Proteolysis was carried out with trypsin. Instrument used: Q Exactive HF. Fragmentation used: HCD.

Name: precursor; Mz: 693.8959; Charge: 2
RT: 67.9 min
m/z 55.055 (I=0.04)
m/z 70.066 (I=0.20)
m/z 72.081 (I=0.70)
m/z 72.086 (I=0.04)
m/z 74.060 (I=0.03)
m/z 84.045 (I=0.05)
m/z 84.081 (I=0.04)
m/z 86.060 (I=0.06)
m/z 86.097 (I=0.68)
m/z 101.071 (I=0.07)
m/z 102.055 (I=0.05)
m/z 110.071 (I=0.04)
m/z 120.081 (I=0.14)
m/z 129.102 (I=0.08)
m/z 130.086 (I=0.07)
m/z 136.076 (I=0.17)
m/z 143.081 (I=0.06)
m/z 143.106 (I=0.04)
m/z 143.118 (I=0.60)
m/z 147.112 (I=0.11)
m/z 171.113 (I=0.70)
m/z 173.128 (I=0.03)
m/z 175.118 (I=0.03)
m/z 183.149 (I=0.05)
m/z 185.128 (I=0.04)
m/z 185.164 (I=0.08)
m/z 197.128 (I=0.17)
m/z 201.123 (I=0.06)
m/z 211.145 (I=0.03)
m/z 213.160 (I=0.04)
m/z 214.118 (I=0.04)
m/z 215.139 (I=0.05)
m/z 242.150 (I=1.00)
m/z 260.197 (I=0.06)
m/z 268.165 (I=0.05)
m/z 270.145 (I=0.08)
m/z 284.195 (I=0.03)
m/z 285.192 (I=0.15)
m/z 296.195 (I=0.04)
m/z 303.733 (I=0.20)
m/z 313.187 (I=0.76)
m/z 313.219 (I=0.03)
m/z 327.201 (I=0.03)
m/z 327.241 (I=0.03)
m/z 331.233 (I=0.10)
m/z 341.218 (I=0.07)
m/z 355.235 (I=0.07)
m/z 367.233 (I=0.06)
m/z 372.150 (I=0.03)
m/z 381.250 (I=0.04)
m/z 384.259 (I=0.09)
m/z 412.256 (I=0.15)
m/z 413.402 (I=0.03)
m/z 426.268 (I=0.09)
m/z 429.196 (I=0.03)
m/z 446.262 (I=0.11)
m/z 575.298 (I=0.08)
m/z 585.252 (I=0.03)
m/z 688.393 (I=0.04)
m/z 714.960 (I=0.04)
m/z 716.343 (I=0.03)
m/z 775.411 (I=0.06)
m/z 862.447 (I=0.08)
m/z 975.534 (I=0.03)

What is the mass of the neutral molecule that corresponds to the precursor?
1385.777 Da, which is the difference m/z − 1.00728 multiplied by 2.

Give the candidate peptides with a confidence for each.
AVAAVLSSIEDALK, probability 0.99

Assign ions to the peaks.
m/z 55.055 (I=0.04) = none
m/z 70.066 (I=0.20) = none
m/z 72.081 (I=0.70) = imm(V)
m/z 72.086 (I=0.04) = none
m/z 74.060 (I=0.03) = none
m/z 84.045 (I=0.05) = imm(E-H2O)
m/z 84.081 (I=0.04) = imm(K-NH3)
m/z 86.060 (I=0.06) = none
m/z 86.097 (I=0.68) = imm(L/I)
m/z 101.071 (I=0.07) = none
m/z 102.055 (I=0.05) = imm(E)
m/z 110.071 (I=0.04) = none
m/z 120.081 (I=0.14) = none
m/z 129.102 (I=0.08) = y1-H2O
m/z 130.086 (I=0.07) = y1-NH3
m/z 136.076 (I=0.17) = none
m/z 143.081 (I=0.06) = internal AA
m/z 143.106 (I=0.04) = none
m/z 143.118 (I=0.60) = a2
m/z 147.112 (I=0.11) = y1
m/z 171.113 (I=0.70) = b2
m/z 173.128 (I=0.03) = internal LS-CO
m/z 175.118 (I=0.03) = none
m/z 183.149 (I=0.05) = none
m/z 185.128 (I=0.04) = internal AL
m/z 185.164 (I=0.08) = internal VL-CO
m/z 197.128 (I=0.17) = none
m/z 201.123 (I=0.06) = internal LS
m/z 211.145 (I=0.03) = none
m/z 213.160 (I=0.04) = internal VL
m/z 214.118 (I=0.04) = none
m/z 215.139 (I=0.05) = none
m/z 242.150 (I=1.00) = b3
m/z 260.197 (I=0.06) = y2
m/z 268.165 (I=0.05) = none
m/z 270.145 (I=0.08) = none
m/z 284.195 (I=0.03) = internal AVL
m/z 285.192 (I=0.15) = a4
m/z 296.195 (I=0.04) = none
m/z 303.733 (I=0.20) = none
m/z 313.187 (I=0.76) = b4
m/z 313.219 (I=0.03) = none
m/z 327.201 (I=0.03) = none
m/z 327.241 (I=0.03) = none
m/z 331.233 (I=0.10) = y3
m/z 341.218 (I=0.07) = internal VAAV
m/z 355.235 (I=0.07) = internal AAVL
m/z 367.233 (I=0.06) = none
m/z 372.150 (I=0.03) = none
m/z 381.250 (I=0.04) = none
m/z 384.259 (I=0.09) = a5
m/z 412.256 (I=0.15) = b5
m/z 413.402 (I=0.03) = none
m/z 426.268 (I=0.09) = none
m/z 429.196 (I=0.03) = internal IEDA
m/z 446.262 (I=0.11) = y4
m/z 575.298 (I=0.08) = y5
m/z 585.252 (I=0.03) = none
m/z 688.393 (I=0.04) = y6
m/z 714.960 (I=0.04) = none
m/z 716.343 (I=0.03) = none
m/z 775.411 (I=0.06) = y7
m/z 862.447 (I=0.08) = y8
m/z 975.534 (I=0.03) = y9

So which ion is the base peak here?
Identity of m/z 242.150: b3 - the first 3 residues (AVA), charge 1+.

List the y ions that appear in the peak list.
y1, y2, y3, y4, y5, y6, y7, y8 and y9.

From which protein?
DNA-binding protein HU (FTRO_0011000, A0A3F3H072), residues 25 to 38.